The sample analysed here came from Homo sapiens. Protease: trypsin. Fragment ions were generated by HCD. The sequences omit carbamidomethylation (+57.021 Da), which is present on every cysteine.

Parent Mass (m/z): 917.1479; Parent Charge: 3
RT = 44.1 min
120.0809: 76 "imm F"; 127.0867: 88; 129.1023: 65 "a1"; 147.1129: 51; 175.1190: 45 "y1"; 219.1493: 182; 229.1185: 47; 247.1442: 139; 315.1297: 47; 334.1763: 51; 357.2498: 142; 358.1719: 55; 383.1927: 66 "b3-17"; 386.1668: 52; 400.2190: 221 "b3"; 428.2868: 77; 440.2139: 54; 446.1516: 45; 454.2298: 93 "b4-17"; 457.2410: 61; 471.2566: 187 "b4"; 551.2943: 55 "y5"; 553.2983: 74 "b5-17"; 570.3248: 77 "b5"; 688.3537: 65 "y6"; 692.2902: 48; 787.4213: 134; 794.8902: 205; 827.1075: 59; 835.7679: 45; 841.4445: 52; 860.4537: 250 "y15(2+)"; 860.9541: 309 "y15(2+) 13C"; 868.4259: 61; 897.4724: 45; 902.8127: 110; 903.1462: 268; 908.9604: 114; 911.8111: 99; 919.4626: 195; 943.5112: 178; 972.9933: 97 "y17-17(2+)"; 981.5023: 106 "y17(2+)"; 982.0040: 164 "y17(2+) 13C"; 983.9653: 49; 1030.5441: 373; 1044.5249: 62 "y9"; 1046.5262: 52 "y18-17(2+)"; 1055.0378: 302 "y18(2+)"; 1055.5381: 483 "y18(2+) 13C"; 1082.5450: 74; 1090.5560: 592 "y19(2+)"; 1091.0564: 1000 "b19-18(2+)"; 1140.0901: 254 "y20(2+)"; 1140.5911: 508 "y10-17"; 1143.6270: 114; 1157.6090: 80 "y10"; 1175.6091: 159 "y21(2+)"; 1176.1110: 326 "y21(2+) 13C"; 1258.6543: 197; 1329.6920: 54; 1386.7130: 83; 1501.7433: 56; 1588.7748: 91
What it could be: {"(+43.01)-IDKAVAFQNPQTHVIENLHAAAYR": "probable, 90%"}
Elemental formula: C122H189N37O36
Explained intensity: 60%